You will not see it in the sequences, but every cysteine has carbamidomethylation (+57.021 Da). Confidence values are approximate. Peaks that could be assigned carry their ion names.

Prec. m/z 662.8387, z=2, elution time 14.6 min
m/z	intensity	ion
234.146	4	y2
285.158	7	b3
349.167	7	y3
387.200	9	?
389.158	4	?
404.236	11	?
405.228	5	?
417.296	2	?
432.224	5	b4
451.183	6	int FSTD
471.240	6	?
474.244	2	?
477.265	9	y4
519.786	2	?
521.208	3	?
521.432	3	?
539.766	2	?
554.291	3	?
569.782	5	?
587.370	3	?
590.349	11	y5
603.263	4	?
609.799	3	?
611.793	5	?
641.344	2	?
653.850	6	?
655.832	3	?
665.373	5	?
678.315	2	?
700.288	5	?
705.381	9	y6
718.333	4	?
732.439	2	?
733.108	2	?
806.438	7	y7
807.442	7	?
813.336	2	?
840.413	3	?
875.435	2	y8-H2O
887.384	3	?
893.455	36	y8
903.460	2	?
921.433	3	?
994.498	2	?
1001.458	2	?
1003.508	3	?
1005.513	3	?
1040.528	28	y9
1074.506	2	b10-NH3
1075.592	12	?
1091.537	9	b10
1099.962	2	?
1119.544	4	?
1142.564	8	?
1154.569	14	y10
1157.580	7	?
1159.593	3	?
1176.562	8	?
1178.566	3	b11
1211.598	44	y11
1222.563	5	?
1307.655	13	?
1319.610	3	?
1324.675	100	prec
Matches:
1) IGNFSTDIKDSK | confident
PTMs: none; Formula: C57H93N15O21; Error: -3.2 ppm; Bond coverage: 11 of 11; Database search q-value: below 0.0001; Protein match: Plastin-2 (LCP1, P13796); Protein's organism: Homo sapiens; Measured neutral mass: 1323.663 Da; Order not fixed by the main ion series: none

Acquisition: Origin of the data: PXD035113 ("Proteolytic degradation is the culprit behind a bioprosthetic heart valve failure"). Biological source: Homo sapiens. Cleavage enzyme: trypsin. These spectra were measured on maXis.